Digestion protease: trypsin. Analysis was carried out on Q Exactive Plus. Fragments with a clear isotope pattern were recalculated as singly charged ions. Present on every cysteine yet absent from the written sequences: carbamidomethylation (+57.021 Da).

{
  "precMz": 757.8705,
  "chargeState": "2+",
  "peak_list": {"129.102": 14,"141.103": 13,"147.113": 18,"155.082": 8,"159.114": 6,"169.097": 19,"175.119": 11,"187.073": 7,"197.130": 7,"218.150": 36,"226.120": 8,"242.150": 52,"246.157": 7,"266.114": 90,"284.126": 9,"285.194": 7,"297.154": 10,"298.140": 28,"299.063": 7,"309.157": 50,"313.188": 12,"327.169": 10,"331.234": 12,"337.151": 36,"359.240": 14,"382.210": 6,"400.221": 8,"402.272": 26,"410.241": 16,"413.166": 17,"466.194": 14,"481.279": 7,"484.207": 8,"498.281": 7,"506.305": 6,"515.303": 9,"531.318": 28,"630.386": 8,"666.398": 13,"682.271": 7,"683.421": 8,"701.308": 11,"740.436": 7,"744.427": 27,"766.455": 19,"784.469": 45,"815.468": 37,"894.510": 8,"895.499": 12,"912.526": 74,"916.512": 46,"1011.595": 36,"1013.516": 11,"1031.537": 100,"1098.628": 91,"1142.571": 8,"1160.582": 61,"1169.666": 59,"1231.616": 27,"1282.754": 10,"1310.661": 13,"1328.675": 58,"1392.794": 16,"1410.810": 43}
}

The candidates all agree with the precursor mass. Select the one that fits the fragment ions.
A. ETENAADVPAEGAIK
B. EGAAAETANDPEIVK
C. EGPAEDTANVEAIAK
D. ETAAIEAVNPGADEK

Result: C, EGPAEDTANVEAIAK. Match counts for b and y ions: 3 for A, 4 for B, 16 for C and 2 for D.

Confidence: 99%
Ion assignments: 129.102 [y1-H2O] | 141.103 [internal PA-CO] | 147.113 [y1] | 155.082 [internal GP] | 169.097 [internal PA] | 187.073 [b2] | 218.150 [y2] | 226.120 [internal GPA] | 266.114 [b3-H2O] | 284.126 [b3] | 298.140 [internal PAE] | 331.234 [y3] | 337.151 [b4-H2O] | 402.272 [y4] | 413.166 [internal PAED] | 466.194 [b5-H2O] | 484.207 [b5] | 531.318 [y5] | 630.386 [y6] | 682.271 [b7-H2O] | 744.427 [y7] | 815.468 [y8] | 916.512 [y9] | 1013.516 [y10-H2O] | 1031.537 [y10] | 1142.571 [y11-H2O] | 1160.582 [y11] | 1231.616 [y12] | 1310.661 [y13-H2O] | 1328.675 [y13]